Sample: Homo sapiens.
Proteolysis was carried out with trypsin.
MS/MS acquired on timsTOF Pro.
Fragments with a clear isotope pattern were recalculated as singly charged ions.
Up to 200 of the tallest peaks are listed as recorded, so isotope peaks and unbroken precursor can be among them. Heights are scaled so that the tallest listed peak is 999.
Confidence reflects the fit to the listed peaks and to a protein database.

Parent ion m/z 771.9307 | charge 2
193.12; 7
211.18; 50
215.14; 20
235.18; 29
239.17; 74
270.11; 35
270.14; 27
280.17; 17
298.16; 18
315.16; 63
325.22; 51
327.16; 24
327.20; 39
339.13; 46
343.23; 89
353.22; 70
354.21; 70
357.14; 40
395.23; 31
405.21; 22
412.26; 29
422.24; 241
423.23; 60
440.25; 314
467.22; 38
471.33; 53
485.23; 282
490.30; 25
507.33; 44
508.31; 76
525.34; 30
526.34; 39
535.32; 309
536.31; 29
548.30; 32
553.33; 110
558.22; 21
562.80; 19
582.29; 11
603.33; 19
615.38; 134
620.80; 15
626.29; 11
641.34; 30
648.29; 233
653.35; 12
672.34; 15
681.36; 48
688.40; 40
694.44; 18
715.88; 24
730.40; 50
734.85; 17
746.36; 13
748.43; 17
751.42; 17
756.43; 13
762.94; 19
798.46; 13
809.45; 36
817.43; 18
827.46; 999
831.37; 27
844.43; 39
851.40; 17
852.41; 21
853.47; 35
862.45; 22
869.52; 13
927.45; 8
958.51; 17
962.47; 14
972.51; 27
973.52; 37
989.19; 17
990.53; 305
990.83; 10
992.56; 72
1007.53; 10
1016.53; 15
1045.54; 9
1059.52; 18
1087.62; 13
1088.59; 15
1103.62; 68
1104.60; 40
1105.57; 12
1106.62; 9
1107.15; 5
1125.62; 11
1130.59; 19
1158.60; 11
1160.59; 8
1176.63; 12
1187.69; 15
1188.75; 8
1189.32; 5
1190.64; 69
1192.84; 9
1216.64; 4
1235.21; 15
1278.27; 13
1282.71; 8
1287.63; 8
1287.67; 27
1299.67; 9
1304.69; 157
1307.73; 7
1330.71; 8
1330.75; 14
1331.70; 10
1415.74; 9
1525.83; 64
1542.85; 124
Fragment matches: 343.23 y3, 471.33 y4, 615.38 y6, 730.40 y7, 827.46 y8, 990.53 y9, 1103.62 y10, 1190.64 y11, 1304.69 y12, 239.17 b2, 353.22 b3, 440.25 b4, 553.33 b5, 809.45 y8-H2O, 972.51 y9-H2O, 1287.67 y12-NH3, 422.24 b4-H2O, 423.23 b4-NH3, 535.32 b5-H2O, 536.31 b5-NH3, 325.22 a3, 412.26 a4, 525.34 a5, 762.94 p-H2O++, 1542.85 p, 270.11 int(PDG), 315.16 int(NSL), 357.14 int(PDGS), 485.23 int(PDGSK)
Candidates:
* (+26)-LVNSLYPDGSKPVK - fairly high, 90%
Calculated mass: 1541.8453 Da | Error: +1.0 ppm | Matched intensity: 66% | Protein match: Transgelin (TAGLN, Q01995) | Protein positions: 65-78 | Order not fixed by the main ion series: L1-V2, G9-S10, P12-K14